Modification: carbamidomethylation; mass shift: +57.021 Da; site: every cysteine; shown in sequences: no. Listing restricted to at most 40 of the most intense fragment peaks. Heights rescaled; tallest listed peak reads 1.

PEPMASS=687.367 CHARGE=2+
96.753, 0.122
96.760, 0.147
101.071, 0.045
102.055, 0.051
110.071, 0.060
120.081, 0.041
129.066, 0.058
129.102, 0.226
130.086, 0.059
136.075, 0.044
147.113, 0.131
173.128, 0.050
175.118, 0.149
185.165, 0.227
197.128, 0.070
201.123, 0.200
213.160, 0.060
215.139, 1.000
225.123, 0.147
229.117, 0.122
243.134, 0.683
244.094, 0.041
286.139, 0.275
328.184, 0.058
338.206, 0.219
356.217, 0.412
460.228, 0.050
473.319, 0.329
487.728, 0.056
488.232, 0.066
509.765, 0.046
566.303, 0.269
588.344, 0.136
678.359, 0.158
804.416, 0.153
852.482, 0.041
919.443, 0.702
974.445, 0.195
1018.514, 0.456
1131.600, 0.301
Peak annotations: {"147.113": "y1", "473.319": "y4", "588.344": "y5", "804.416": "y7", "919.443": "y8", "460.228": "y8^2", "1018.514": "y9", "509.765": "y9^2", "1131.600": "y10", "566.303": "y10^2", "243.134": "b2", "356.217": "b3", "129.102": "y1-18", "130.086": "y1-17", "225.123": "b2-18", "338.206": "b3-18", "102.055": "a1", "215.139": "a2", "678.359": "precursor-18^2", "185.165": "internal LV-28", "213.160": "internal LV", "286.139": "internal DGI", "328.184": "internal LVD"}
What it could be:
1) EILVDTDDGIRK	very high, 99%
Elemental formula: C58H100N16O22; Bonds covered: 7 of 11; Order taken from the database: E1-I2, T6-D7, G9-R11

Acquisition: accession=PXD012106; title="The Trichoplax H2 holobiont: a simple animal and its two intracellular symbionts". Sample organism: Trichoplax sp. H2. Experimental condition: material: whole animals. The protease here was trypsin. Spectra from Q Exactive, fragmentation method HCD.